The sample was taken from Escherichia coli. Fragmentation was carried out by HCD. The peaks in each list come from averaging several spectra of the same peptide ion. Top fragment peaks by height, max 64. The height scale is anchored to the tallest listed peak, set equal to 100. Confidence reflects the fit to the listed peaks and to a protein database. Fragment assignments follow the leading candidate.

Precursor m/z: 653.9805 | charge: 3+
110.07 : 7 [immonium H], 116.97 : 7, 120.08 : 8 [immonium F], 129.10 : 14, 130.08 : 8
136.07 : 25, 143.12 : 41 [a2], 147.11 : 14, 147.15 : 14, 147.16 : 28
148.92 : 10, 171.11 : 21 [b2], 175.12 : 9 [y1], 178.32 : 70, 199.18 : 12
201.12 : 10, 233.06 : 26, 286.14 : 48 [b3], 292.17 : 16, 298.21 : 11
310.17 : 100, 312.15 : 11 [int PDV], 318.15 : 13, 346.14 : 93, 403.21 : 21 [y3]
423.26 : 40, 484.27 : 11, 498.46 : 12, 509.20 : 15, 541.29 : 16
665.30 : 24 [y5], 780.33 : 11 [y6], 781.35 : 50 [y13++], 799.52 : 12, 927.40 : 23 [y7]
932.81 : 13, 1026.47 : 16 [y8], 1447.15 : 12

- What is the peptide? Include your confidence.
  GIDIPDVSHVFN(+0.98)FDMPR, 0.99

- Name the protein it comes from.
  ATP-dependent RNA helicase SrmB (srmB, P21507), residues 311 to 327.